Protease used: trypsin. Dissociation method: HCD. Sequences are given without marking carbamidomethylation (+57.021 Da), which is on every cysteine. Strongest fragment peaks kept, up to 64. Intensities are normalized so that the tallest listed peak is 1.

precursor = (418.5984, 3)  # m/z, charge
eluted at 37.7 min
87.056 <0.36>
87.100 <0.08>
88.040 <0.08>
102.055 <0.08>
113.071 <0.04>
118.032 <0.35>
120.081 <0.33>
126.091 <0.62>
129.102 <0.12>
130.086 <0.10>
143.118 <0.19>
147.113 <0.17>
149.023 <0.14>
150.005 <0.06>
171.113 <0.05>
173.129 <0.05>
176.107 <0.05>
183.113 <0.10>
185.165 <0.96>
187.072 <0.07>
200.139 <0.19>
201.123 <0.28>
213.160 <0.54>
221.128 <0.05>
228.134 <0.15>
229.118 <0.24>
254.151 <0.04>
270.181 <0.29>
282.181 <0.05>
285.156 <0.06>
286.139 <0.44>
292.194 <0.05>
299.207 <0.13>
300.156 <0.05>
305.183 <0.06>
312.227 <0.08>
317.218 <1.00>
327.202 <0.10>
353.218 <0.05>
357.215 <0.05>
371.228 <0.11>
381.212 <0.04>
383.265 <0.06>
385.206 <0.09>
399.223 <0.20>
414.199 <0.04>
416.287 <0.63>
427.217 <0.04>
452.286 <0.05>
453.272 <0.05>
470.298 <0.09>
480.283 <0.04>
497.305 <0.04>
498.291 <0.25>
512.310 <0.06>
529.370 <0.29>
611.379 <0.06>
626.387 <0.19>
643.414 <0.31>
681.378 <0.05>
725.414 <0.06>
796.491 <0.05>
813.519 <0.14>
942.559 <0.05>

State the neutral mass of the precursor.
That works out to 1252.773 Da: (m/z − 1.00728) × 3.

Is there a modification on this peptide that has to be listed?
Yes. The peptide carries the following: acetylation on K10.

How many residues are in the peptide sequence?
11 amino acid residues.

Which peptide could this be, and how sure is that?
{"VIVEGINLVK(+42.01)K": 0.90}

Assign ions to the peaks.
317.218 y2 | 185.165 a2 | 416.287 y3 | 126.091 immonium K(ac)-NH3 | 213.160 b2 | 286.139 VEG internal | 87.056 immonium N | 643.414 y5 | 529.370 y4 | 270.181 VK(+42.01) internal | 201.123 VE-CO internal | 498.291 b5 | 229.118 VE internal | 399.223 IVEG internal | 143.118 immonium K(ac) | 200.139 IN-CO internal | 626.387 y5-NH3 | 147.113 y1 | 228.134 IN internal | 813.519 y7 | 299.207 y2-H2O | 129.102 y1-H2O | 130.086 y1-NH3 | 327.202 NLV internal | 470.298 a5 | 312.227 b3 | 102.055 immonium E | 187.072 EG internal | 383.265 LVK(+42.01) internal | 512.310 y9-H2O++ | 611.379 b6 | 725.414 b7 | 285.156 GIN internal | 171.113 GI internal | 942.559 y8 | 300.156 EGI internal | 796.491 y7-NH3 | 480.283 b5-H2O | 414.199 EGIN internal | 497.305 NLVK(+42.01) internal